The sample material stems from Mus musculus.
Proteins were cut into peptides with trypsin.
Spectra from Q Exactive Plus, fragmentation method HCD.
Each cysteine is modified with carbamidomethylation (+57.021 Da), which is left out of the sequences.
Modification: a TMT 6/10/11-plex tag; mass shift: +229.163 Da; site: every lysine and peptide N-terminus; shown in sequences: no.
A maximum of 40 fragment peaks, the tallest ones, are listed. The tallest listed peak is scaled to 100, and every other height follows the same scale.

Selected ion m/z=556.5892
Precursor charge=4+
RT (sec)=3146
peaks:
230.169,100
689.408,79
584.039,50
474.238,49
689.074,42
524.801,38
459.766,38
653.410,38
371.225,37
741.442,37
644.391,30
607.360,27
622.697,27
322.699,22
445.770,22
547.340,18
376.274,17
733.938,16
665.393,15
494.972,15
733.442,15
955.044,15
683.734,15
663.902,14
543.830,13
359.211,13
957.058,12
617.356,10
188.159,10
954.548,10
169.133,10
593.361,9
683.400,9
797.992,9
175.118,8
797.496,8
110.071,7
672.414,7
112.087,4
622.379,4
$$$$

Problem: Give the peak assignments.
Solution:
  376.27 y1+ +K
  547.34 y3+ +GN
  644.39 y4+ +P
  322.70 y4++
  741.44 y5+ +P
  371.23 y5++
  653.41 y10++
  584.04 y12+++ +SK
  622.38 y13+++ +D
  359.21 b1+ +E
  474.24 b2+ +D
  459.77 b4++ +SK
  607.36 b7++ +PVV
  663.90 b8++ +L
  494.97 b9+++ +R
  733.44 b9-NH3++
  112.09 imm(R-NH3)
  230.17 whole tag
  733.94 b9-NH3++ isotope

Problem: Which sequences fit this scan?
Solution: EDSKPVVLRPPGNK
Estimated probability: 99%